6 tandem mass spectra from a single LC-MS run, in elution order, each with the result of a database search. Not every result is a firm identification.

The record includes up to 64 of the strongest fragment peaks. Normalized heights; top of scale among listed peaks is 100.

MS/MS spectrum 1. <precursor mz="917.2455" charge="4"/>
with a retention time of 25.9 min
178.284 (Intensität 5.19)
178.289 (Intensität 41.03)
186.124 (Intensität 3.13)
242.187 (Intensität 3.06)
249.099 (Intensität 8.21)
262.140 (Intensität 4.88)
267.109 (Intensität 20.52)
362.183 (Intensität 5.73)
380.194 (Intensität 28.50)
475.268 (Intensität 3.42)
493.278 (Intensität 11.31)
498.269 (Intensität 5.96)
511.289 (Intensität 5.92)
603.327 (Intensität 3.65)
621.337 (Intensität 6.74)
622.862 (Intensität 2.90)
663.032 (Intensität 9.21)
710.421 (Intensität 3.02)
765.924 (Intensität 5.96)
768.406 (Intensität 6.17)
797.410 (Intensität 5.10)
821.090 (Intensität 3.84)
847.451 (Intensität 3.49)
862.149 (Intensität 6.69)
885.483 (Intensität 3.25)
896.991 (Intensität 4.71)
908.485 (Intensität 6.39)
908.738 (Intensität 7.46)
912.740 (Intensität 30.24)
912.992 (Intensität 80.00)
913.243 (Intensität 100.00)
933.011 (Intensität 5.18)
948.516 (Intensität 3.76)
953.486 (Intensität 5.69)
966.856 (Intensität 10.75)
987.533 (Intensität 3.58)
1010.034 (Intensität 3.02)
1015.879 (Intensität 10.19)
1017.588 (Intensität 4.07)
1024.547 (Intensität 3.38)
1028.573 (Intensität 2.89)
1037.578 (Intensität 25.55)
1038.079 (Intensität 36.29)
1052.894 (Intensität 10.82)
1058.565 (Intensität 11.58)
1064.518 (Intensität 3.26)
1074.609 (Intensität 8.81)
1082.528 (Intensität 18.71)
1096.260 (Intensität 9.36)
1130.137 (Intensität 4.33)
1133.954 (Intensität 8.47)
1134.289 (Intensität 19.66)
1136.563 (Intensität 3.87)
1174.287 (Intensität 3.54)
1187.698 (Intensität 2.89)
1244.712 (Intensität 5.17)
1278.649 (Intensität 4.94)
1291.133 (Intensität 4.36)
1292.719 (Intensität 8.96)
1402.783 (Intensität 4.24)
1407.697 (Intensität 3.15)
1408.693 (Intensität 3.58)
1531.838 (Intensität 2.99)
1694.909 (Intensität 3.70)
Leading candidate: EHLIQFGGAEPVEGKPIAVYGAGTGLGVAHLVHVDK, 0.99
Neutral mass: 3664.953 Da; Order not shown by the fragments: E1-H2, G7-A9, P11-V12, G14-K15, P16-A18, G21-A22, G23-T24, V28-H30, L31-V32, H33-V34, D35-K36
Peak labels:
186.124: int GK
249.099: b2-H2O
262.140: y2
267.109: b2
362.183: b3-H2O
380.194: b3
475.268: b4-H2O
493.278: b4
498.269: y4
511.289: int PVEGK
603.327: b5-H2O
621.337: b5
622.862: y12(2+)
710.421: y6
765.924: y16(2+)
768.406: b6
847.451: y17(2+)
862.149: y26(3+)
896.991: y18(2+)
912.740: parent-H2O(4+)
912.992: parent-NH3(4+)
913.243: parent-NH3(4+) 13C
953.486: b9
966.856: y30(3+)
1015.879: y31(3+)
1017.588: y9
1028.573: y21-H2O(2+)
1037.578: y21(2+)
1038.079: y21(2+) 13C
1058.565: y32(3+)
1064.518: b10-H2O
1074.609: y10
1082.528: b10
1096.260: y33(3+)
1130.137: y23(2+)
1133.954: y34(3+)
1134.289: y34(3+) 13C
1187.698: y11
1244.712: y12
1278.649: b12
1292.719: y26(2+)
1402.783: y14
1407.697: b13
1408.693: b13 13C

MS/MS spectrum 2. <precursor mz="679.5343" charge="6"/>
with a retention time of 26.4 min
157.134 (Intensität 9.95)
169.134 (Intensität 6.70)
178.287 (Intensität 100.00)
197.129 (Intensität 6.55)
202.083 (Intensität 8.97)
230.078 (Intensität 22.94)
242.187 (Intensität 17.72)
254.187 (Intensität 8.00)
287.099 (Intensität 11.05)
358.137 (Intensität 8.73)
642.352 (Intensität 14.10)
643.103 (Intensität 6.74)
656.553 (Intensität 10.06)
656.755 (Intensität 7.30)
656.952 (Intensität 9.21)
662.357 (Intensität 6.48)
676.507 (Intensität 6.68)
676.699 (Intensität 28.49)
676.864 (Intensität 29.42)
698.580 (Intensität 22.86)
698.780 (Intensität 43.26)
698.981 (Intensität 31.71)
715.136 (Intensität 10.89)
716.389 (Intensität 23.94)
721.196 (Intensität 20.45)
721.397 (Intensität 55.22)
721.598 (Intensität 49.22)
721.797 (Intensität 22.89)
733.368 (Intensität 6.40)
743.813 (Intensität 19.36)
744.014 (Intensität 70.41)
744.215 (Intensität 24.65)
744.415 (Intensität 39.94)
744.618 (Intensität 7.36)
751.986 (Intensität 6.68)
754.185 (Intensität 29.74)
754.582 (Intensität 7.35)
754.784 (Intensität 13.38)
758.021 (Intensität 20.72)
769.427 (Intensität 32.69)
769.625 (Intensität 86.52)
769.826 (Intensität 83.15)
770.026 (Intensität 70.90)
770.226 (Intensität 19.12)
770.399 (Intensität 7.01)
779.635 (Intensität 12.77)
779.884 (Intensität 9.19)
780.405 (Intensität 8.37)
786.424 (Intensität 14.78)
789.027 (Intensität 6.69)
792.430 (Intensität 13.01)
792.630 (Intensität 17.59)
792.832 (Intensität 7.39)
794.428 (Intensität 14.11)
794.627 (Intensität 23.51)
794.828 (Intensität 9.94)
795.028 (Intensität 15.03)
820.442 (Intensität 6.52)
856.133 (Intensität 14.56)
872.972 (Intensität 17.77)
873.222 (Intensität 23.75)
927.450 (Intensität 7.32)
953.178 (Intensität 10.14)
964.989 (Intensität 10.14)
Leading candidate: NDGAILPLHNGIPGHPILVSKPC(cam)LMQAIQRPNVTNMR, 0.60; else anything else, 0.40
Neutral mass: 4071.162 Da
Peak labels:
202.083: a2
230.078: b2
287.099: b3
358.137: b4
676.699: parent-NH3(6+)
676.864: parent-NH3(6+) 13C
856.133: y22(3+)
953.178: y25(3+)
964.989: y16(2+)

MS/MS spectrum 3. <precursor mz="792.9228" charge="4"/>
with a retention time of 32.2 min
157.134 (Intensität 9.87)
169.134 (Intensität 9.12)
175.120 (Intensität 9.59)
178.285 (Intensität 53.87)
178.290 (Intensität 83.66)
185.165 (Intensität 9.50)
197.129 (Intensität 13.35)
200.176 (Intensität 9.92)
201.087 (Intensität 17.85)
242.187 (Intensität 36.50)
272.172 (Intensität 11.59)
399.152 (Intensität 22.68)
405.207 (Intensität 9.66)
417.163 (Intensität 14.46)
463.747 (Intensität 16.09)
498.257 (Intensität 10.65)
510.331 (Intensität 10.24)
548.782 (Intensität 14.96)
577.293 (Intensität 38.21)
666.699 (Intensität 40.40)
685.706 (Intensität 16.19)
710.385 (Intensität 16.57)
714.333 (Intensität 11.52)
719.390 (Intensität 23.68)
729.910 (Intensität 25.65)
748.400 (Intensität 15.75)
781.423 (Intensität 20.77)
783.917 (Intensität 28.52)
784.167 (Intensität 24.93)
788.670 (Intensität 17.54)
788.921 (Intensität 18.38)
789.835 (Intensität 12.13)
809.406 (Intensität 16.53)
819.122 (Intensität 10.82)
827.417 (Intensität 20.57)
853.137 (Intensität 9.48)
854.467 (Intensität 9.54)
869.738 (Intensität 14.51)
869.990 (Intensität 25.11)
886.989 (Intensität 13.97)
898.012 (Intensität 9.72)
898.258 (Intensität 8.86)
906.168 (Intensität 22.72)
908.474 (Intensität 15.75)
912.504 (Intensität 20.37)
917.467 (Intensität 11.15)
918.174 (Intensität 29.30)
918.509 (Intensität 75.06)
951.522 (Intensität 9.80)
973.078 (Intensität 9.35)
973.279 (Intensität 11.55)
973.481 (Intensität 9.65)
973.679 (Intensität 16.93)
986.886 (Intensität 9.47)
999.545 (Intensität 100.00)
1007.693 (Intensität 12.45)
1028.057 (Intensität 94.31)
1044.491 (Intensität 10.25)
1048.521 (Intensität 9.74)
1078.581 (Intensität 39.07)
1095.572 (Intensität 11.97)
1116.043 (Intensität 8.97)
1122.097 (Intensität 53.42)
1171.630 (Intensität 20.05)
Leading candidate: ESAEPVTIVSTGPQTNVALLLNSHPELHSK, 0.90
Neutral mass: 3167.662 Da; Order not shown by the fragments: E1-E4, P5-T7, P13-Q14, T15-V17, A18-L21, N22-H24, P25-K30
Peak labels:
169.134: int PV-CO
197.129: int PV
201.087: int AE
399.152: b4-H2O
417.163: b4
510.331: int PVTIV
666.699: y18(3+)
685.706: y19(3+)
710.385: y6
714.333: b7
719.390: y20(3+)
729.910: y13(2+)
748.400: y21(3+)
781.423: y22(3+)
788.670: parent-NH3(4+)
788.921: parent-NH3(4+) 13C
809.406: b8-H2O
819.122: y23(3+)
827.417: b8
886.989: y16(2+)
908.474: b9-H2O
918.174: y26(3+)
918.509: y26(3+) 13C
999.545: y18(2+)
1028.057: y19(2+)
1048.521: y9
1078.581: y20(2+)
1122.097: y21(2+)
1171.630: y22(2+)

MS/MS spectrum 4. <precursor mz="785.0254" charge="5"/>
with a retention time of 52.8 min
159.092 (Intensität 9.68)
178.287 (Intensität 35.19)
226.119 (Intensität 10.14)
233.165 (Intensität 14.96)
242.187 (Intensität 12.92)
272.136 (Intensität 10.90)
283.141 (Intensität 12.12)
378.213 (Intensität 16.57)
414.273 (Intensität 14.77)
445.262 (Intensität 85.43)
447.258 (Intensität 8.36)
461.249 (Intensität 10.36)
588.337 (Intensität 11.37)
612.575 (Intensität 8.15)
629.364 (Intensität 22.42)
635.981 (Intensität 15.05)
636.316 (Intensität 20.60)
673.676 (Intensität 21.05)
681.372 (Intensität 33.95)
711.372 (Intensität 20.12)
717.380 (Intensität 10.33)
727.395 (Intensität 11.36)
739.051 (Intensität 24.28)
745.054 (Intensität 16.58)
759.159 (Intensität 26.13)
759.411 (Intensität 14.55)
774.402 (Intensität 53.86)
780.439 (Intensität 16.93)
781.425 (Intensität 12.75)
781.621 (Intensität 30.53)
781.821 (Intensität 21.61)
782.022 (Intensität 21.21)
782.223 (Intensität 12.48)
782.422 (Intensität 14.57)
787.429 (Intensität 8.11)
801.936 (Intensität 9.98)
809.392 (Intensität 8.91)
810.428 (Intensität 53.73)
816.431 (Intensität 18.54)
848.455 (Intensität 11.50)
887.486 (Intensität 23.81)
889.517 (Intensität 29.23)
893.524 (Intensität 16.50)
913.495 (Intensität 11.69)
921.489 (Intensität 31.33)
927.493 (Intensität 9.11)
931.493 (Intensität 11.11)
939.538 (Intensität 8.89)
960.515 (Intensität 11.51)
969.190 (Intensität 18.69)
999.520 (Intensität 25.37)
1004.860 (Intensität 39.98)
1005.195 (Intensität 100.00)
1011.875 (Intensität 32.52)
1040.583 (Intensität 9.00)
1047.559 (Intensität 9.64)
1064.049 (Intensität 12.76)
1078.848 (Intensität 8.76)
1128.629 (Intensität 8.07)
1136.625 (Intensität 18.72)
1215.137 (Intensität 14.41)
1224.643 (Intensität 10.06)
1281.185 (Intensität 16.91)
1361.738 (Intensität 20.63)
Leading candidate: RRDDLVPEMTLQANHELLTLTLPQGWLTQHPLGK, 0.90
Neutral mass: 3920.091 Da; Order not shown by the fragments: R1-D4, L5-V6, P7-E16, L20-T21, P23-Q24, G25-W26, T28-H30, P31-K34
Peak labels:
159.092: imm W
272.136: b4(2+)
283.141: int PQG
378.213: b6(2+)
414.273: y4
635.981: b16(3+)
636.316: b16(3+) 13C
673.676: b17(3+)
681.372: y12(2+)
711.372: b18(3+)
745.054: b19(3+)
780.439: y7
781.425: parent-H2O(5+)
781.621: parent-NH3(5+)
781.821: parent-NH3(5+) 13C
782.022: parent-NH3(5+) 13C2
782.223: parent-NH3(5+) 13C3
816.431: b21(3+)
893.524: y8
1136.625: y10
1215.137: b21-H2O(2+)
1361.738: y12

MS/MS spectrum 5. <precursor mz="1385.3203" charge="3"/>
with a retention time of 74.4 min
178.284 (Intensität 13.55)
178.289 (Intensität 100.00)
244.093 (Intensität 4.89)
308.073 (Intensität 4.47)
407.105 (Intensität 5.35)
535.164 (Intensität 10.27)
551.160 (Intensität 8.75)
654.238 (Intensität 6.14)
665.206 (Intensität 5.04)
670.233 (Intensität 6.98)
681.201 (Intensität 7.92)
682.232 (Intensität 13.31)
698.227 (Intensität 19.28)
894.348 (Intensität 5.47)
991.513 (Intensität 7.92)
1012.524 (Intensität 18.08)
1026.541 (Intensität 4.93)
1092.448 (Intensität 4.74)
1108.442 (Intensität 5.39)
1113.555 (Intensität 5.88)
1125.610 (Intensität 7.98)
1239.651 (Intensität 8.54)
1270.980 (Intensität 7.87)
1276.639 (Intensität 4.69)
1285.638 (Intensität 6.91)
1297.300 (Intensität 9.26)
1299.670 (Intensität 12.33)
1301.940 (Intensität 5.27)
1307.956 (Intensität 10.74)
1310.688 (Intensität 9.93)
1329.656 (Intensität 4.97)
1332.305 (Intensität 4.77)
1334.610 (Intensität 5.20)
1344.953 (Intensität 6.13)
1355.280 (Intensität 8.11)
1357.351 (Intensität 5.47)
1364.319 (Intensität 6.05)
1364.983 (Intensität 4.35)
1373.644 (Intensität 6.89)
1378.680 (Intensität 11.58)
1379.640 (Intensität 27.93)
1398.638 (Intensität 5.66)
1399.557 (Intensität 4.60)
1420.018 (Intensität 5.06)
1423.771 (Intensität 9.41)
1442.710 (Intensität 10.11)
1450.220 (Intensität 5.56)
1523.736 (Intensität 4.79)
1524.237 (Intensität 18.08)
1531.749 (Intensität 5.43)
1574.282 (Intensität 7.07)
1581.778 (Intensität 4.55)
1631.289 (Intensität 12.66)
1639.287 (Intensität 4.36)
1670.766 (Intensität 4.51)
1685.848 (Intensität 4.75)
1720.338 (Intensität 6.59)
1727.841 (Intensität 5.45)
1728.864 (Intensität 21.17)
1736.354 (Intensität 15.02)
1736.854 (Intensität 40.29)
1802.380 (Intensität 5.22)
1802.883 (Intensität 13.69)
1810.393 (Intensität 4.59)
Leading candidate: C(cam)M(ox)DQFPVDVYQGGAGTSVNMNTNEVLANIGLELMGHQK, 0.90
Neutral mass: 4152.939 Da; Order not shown by the fragments: C1-M2, D3-Q4, P6-V7, D8-V9, Y10-Q11, G12-A14, G15-V18, N19-V25, G30-K38
Peak labels:
308.073: b2
551.160: b4
670.233: a5
681.201: b5-NH3
698.227: b5
894.348: b7
1012.524: y9
1108.442: b9
1113.555: y20(2+)
1125.610: y10
1239.651: y11
1276.639: y24-H2O(2+)
1285.638: y24(2+)
1310.688: y12
1379.640: parent-NH3(3+)
1399.557: b11
1423.771: y13
1523.736: y29(2+)
1720.338: y33-NH3(2+)
1802.380: y34(2+)
1802.883: y34(2+) 13C

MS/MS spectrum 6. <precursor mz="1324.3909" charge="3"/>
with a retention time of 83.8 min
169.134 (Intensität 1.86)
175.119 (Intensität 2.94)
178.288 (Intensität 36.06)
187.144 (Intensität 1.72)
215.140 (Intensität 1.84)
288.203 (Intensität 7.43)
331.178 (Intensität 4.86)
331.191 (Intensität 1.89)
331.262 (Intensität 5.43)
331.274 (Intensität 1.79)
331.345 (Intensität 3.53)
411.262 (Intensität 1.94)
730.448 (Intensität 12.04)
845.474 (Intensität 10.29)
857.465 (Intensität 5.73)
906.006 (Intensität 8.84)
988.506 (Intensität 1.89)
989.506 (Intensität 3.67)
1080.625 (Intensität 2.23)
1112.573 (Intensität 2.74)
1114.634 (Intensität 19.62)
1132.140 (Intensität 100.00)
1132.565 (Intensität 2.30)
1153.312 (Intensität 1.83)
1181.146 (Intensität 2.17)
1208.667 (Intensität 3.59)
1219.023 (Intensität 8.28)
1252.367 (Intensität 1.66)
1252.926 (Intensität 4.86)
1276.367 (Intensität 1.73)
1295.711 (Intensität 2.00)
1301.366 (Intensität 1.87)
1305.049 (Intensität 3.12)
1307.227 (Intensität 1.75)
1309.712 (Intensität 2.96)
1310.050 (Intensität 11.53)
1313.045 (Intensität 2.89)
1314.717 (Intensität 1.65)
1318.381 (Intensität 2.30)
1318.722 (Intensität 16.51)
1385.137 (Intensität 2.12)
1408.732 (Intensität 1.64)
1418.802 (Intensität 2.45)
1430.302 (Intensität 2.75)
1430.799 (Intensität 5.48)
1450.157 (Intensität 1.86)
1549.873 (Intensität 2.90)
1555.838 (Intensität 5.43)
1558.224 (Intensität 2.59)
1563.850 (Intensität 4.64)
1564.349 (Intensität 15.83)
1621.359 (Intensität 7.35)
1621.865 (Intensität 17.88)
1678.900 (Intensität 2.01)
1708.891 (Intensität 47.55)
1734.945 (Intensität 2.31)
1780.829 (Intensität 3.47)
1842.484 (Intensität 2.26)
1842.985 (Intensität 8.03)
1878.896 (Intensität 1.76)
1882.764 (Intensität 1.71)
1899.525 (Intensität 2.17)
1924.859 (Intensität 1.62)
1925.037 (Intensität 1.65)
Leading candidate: SGGDVVDQVVRPTGLLDPIIEVRPVATQVDDLLSEIR, 0.60; else anything else, 0.40
Neutral mass: 3970.151 Da
Peak labels:
175.119: y1
288.203: y2
730.448: y6
845.474: y7
906.006: y16(2+)
1112.573: b11
1132.140: y20(2+)
1181.146: y21-NH3(2+)
1208.667: b23(2+)
1276.367: y35(3+)
1318.381: parent-H2O(3+)
1318.722: parent-NH3(3+)
1430.302: y26(2+)
1430.799: y26(2+) 13C
1555.838: y14
1563.850: b30(2+)
1564.349: b30(2+) 13C
1621.359: b31(2+)
1621.865: b31(2+) 13C
1708.891: b17
1842.484: b35(2+)
1842.985: b35(2+) 13C

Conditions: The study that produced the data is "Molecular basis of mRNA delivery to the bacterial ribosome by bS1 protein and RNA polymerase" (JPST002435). The origin of the sample is Escherichia coli. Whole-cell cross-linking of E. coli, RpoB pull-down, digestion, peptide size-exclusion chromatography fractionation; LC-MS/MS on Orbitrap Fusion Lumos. Recorded for this sample: fraction: peptide SEC fraction 5. Proteins were proteolysed with trypsin. Instrument: Orbitrap Fusion Lumos, HCD.